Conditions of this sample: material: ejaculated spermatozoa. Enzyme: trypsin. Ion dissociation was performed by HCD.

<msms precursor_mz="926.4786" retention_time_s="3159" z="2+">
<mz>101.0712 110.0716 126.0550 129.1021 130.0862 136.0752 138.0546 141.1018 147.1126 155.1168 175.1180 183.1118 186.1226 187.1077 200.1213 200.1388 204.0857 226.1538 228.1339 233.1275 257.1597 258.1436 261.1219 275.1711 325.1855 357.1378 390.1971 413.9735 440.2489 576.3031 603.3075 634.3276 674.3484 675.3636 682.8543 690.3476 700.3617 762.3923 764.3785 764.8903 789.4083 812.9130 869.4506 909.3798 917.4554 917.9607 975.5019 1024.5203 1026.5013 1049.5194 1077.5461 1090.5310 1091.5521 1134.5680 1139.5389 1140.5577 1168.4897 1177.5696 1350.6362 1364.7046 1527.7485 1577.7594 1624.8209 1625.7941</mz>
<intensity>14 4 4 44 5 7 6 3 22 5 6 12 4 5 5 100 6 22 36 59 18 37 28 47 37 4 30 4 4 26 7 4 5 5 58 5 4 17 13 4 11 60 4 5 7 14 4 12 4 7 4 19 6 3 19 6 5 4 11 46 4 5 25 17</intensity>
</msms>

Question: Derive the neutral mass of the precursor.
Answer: 1850.943 Da, the result of (m/z minus 1.00728) times 2.

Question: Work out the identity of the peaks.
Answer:
* 101.0712 = immonium Q
* 129.1021 = y1-H2O
* 130.0862 = y1-NH3
* 136.0752 = immonium Y
* 147.1126 = y1
* 187.1077 = internal SV
* 200.1388 = a2
* 226.1538 = internal PK
* 228.1339 = b2
* 233.1275 = internal PY-CO
* 257.1597 = y2-H2O
* 258.1436 = y2-NH3
* 261.1219 = internal PY
* 275.1711 = y2
* 325.1855 = b3
* 390.1971 = y3
* 440.2489 = internal PKDV
* 576.3031 = y5
* 603.3075 = internal PKDVY
* 634.3276 = y11(2+)
* 674.3484 = y12-NH3(2+)
* 675.3636 = y6
* 682.8543 = y12(2+)
* 690.3476 = internal PKDVYS
* 700.3617 = internal PYPKDV
* 762.3923 = y7
* 764.3785 = y13(2+)
* 789.4083 = b14(2+)
* 812.9130 = y14(2+)
* 869.4506 = y15(2+)
* 917.4554 = precursor-H2O(2+)
* 917.9607 = precursor-NH3(2+)
* 1024.5203 = y9
* 1139.5389 = y10
* 1177.5696 = b10
* 1364.7046 = y12
* 1527.7485 = y13
* 1577.7594 = b14
* 1624.8209 = y14

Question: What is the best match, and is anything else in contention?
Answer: NLPYPKDVYSVSVDQK (confidence 99%)

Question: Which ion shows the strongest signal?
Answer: What appears at m/z 200.1388 is a2, namely the first 2 residues (NL), charge 1+, minus CO.